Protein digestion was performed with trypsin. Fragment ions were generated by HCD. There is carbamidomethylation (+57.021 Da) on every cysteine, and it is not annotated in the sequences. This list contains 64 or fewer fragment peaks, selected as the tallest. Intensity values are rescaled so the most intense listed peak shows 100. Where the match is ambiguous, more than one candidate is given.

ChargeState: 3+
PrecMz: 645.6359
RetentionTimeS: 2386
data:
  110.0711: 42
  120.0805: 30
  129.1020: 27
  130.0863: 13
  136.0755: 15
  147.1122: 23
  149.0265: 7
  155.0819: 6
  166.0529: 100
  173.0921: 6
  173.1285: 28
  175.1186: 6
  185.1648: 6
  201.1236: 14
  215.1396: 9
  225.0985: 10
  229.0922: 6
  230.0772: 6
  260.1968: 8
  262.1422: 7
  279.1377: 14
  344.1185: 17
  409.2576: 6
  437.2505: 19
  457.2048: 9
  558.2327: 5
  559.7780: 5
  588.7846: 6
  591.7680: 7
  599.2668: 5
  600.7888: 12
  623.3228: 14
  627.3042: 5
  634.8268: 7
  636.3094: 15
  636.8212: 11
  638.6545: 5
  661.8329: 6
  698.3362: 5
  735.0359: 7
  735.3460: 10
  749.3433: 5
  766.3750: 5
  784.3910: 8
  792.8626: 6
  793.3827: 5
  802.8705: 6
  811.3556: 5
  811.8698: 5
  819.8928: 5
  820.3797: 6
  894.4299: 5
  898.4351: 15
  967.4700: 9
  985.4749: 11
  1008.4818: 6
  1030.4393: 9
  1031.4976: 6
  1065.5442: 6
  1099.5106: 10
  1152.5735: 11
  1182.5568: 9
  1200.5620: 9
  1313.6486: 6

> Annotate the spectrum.
ion	m/z
y1	166.0529
y2	279.1377
b2	201.1236
b4	437.2505
b7	784.3910
b8	898.4351
b9	985.4749
b10	1099.5106
b11	1200.5620
b11²⁺	600.7888
b12	1313.6486
y2-CH4SO	215.1396
b9-H2O	967.4700
b11-H2O	1182.5568
b15-NH3²⁺	820.3797
a2	173.1285
a4	409.2576
NN internal	229.0922
ND internal	230.0772
NND internal	344.1185
LNND internal	457.2048
Imm-H	110.0711
Imm-Y	136.0755

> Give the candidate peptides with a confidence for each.
SIVHPSYNSNTLNNDIM(+15.99) [confident]

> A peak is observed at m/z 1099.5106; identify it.
For m/z 1099.5106, the assignment is b10: the first 10 residues (SIVHPSYNSN), charge 1+.